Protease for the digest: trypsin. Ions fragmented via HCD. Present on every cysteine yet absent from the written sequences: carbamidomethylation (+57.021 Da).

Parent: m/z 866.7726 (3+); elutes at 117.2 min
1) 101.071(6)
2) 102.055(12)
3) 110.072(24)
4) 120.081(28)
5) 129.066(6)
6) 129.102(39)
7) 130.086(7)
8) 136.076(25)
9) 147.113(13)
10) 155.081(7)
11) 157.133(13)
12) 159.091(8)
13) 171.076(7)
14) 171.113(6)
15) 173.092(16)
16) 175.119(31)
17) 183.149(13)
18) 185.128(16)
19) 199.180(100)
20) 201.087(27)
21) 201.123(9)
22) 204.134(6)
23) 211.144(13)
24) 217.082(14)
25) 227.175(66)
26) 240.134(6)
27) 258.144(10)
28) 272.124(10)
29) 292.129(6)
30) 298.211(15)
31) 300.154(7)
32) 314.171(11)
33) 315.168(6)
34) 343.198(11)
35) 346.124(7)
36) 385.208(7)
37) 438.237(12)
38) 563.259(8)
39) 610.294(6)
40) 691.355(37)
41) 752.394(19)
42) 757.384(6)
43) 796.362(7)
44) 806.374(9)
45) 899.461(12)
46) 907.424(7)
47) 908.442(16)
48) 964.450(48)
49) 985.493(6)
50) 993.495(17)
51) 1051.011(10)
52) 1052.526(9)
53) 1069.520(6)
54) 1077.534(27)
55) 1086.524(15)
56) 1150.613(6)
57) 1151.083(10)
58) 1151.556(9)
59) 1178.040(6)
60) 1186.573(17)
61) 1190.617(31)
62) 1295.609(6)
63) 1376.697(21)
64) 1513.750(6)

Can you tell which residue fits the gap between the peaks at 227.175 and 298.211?
With a residue mass of 71.037, alanine (A) matches the gap of 71.036.

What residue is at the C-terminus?
Arginine, written R.

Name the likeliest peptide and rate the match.
ILAEADGLSTNHWLIGTDKCVER 99%

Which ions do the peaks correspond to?
mz,ion
199.18,a2
227.18,b2
964.45,y8
691.36,y5
1190.62,y10
175.12,y1
1077.53,y9
201.09,int. AE
110.07,immonium H
1376.70,y11
1186.57,y21^2+
993.50,y17^2+
908.44,y15^2+
173.09,int. AE-CO
185.13,int. LA
298.21,b3
1086.52,y19^2+
217.08,int. TD
157.13,int. LA-CO
102.06,immonium E
314.17,int. LAE
1051.01,y18^2+
272.12,int. AEA
258.14,int. GLS
806.37,y6
201.12,int. LS
563.26,y4
159.09,immonium W
385.21,int. LAEA
907.42,y7
757.38,y12^2+
171.11,int. GL
1513.75,y12
240.13,int. GLS-H2O